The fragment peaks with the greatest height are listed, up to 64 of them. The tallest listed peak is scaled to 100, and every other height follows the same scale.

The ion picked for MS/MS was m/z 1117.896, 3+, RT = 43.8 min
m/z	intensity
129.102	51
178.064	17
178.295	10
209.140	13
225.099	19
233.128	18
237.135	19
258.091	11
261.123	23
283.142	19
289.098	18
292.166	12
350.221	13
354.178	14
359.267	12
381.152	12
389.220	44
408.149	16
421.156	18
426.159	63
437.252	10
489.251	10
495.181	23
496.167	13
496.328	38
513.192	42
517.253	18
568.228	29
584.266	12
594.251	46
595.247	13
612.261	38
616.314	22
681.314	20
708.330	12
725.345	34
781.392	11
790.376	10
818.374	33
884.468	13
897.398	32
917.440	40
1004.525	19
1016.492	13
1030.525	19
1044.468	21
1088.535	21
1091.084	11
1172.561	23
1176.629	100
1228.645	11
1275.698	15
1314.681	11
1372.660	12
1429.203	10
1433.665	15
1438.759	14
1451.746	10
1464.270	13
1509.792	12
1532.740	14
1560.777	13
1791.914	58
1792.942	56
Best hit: C[Carbamidomethyl]QHSVLGDFKPYKPGQAYVPC[Carbamidomethyl]YFIHVLK
How sure: 99%
Modified residues: carbamidomethylation on C1 and carbamidomethylation on C21
Molecular formula: C157H231N39O39S2
Theoretical neutral mass: 3350.6733 Da
Cleavages seen: 15 of 27
Taxon: Mus musculus
Peak annotations:
1176.629	y9
426.159	b3
1791.914	y15
129.102	y1-H2O
594.251	b5-H2O
389.220	int. KPY
513.192	b4
612.261	b5
496.328	y4
725.345	b6
818.374	int. PC[Carbamidomethyl]YFIH
897.398	b8
568.228	int. PC[Carbamidomethyl]YF
1172.561	b10
495.181	b4-H2O
261.123	int. PY
616.314	int. PGQAYV
1088.535	b19²⁺
1044.468	b9
681.314	int. PC[Carbamidomethyl]YFI
225.099	int. HS
283.142	int. PGQ
237.135	int. HV
421.156	int. PC[Carbamidomethyl]Y
233.128	int. PY-CO
289.098	b2
408.149	b3-H2O
1275.698	y10
354.178	int. PGQA
1438.759	y11
1560.777	b13
350.221	int. IHV
496.167	b4-NH3
209.140	int. HV-CO
708.330	b12-NH3²⁺
292.166	int. YK
1509.792	y12
584.266	a5
359.267	y3
258.091	int. PC[Carbamidomethyl]
437.252	int. HSVL

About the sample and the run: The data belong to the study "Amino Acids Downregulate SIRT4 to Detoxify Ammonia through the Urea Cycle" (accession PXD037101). The sample analysed here came from Mus musculus. Proteins were proteolysed with trypsin. The mass spectrometer used was Orbitrap Fusion Lumos, with HCD as the fragmentation method.